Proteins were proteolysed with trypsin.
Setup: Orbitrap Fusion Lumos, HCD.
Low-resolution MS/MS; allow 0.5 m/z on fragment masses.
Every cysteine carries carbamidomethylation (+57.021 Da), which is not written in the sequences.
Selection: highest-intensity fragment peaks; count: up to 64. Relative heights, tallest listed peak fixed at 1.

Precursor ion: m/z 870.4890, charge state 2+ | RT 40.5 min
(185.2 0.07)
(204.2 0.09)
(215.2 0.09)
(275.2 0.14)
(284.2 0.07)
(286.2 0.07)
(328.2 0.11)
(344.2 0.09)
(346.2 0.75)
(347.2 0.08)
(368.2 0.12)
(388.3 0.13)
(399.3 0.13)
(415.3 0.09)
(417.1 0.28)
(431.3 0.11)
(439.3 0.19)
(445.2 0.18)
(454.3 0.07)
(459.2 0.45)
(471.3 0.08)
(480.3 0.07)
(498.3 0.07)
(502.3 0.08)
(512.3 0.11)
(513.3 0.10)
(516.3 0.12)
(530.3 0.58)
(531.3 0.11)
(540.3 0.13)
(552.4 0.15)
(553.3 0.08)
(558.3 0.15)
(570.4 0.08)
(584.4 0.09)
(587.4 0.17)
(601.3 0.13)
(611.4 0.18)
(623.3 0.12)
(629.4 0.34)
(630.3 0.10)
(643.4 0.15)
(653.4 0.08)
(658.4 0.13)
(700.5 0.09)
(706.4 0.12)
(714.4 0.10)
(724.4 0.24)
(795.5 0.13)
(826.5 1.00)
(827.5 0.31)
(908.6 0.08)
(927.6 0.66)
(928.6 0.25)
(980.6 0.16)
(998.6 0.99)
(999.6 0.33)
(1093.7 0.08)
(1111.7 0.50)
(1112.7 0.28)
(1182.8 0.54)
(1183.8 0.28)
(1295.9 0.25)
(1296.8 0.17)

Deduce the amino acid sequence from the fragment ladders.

At charge 2+, a precursor m/z of 870.4890 gives a neutral mass of 1738.963 Da.

Take water plus a proton (19.018) as the start and read the y series from the C-terminus:
y2 204.2: +185.2 = a gap, perhaps A + N, or G + K/Q
y3 275.2: +71.0 = A
y4 388.3: +113.1 = L/I
y5 459.2: +70.9 = A
y6 587.4: +128.2 = K/Q
y7 658.4: +71.0 = A
y9 826.5: +168.1 = a gap, perhaps A + P
y10 927.6: +101.1 = T
y11 998.6: +71.0 = A
y12 1111.7: +113.1 = L/I
y13 1182.8: +71.1 = A
y14 1295.9: +113.1 = L/I
Last y ion to whole peptide (MH+): 444.1 = a gap (residues unknown)

The b series is read from the N-terminus and starts from a proton (1.007):
b2 215.2: +214.2 = a gap, perhaps D + V, or L/I + T
b3 346.2: +131.0 = M
b4 445.2: +99.0 = V
b5 558.3: +113.1 = L/I
b6 629.4: +71.1 = A

Sequence with mass gaps: <214.2>MVLALAT<168.1>A(K/Q)ALA<185.2>. L = Leu or Ile.

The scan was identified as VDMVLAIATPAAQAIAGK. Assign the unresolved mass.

The gap of 214.2 is VD, calculated 214.095.
The gap of 168.1 is PA, calculated 168.090.
The gap of 185.2 is GK, calculated 185.116.
Whole peptide: calculated 1738.965 Da, measured 1738.963.

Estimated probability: 99%
Annotation:
204.2: y2
275.2: y3
388.3: y4
459.2: y5
587.4: y6
658.4: y7
826.5: y9
927.6: y10
998.6: y11
1111.7: y12
1182.8: y13
1295.9: y14
215.2: b2
346.2: b3
445.2: b4
558.3: b5
629.4: b6
570.4: y6-NH3
980.6: y11-H2O
1093.7: y12-H2O
328.2: b3-H2O
540.3: b5-H2O
611.4: b6-H2O
724.4: b7-H2O
795.5: b8-H2O
530.3: a5
601.3: a6
714.4: a7
630.3: b6 isotope
827.5: y9 isotope
928.6: y10 isotope
999.6: y11 isotope
1112.7: y12 isotope
1183.8: y13 isotope
1296.8: y14 isotope